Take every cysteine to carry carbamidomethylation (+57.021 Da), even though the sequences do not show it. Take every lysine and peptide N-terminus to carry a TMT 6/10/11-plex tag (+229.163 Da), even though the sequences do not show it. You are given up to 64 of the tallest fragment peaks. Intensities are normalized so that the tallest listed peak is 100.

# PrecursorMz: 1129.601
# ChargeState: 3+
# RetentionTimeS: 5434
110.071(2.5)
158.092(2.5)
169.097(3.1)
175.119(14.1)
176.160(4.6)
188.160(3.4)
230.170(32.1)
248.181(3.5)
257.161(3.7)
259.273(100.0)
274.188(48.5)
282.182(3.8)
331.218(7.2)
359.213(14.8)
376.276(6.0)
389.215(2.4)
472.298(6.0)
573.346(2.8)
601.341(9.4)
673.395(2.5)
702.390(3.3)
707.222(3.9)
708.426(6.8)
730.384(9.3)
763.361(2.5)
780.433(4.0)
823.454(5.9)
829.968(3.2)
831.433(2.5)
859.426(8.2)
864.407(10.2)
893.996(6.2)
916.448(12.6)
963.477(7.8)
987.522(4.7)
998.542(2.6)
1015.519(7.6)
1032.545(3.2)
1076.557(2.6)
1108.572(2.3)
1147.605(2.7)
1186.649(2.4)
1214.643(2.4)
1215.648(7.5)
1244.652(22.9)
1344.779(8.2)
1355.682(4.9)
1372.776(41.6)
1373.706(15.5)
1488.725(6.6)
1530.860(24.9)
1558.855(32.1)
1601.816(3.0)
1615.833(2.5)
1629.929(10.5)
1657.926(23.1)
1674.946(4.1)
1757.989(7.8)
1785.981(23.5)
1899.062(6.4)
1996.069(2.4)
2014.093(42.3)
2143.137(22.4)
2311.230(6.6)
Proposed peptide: ELEEEGVKWVQIDEPALVTASSEDVR
Reliability: high, 99%
Mods: only the fixed ones; Theoretical neutral mass: 3385.7659 Da; Taxon: Bacillus subtilis; Precursor neutral mass: 3385.781 Da
Peak annotations: y2+ (274.19); b13+ (2014.09); b8+ (1372.78); whole tag (230.17); b9+ (1558.86); a9+ (1530.86); b11+ (1785.98); b10+ (1657.93); y12+ (1244.65); b14+ (2143.14); y13+ (1373.71); b1+ (359.21); y1+ (175.12); b6+ (916.45); a10+ (1629.93); y8+ (864.41); b3+ (601.34); b4+ (730.38); b5+ (859.43); a8+ (1344.78); y9+ (963.48); a11+ (1757.99); b7+ (1015.52); a1+ (331.22); b16+ (2311.23); y14+ (1488.73); b12+ (1899.06); b2+ (472.30); y13-H2O+ (1355.68); a7+ (987.52); internal PAL (282.18); y2-NH3+ (257.16); a4+ (702.39); internal PA (169.10); y15+ (1601.82); a3+ (573.35); y11+ (1147.61); y10+ (1076.56); b13-H2O++ (998.54); y7+ (763.36); y1-NH3+ (158.09); a5+ (831.43); b13-H2O+ (1996.07); y19++ (1186.65); y3+ (389.22)

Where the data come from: Organism(s): Bacillus subtilis PY79. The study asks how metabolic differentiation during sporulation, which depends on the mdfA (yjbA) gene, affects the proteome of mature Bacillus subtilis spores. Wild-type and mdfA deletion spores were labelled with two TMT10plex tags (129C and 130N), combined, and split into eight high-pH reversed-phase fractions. Sample conditions: strain: PY79; material: mature spores; extract: high pH reversed-phase peptide fraction; fraction: 2. Proteins were cut into peptides with trypsin. Measurements were performed with Orbitrap Fusion as the instrument.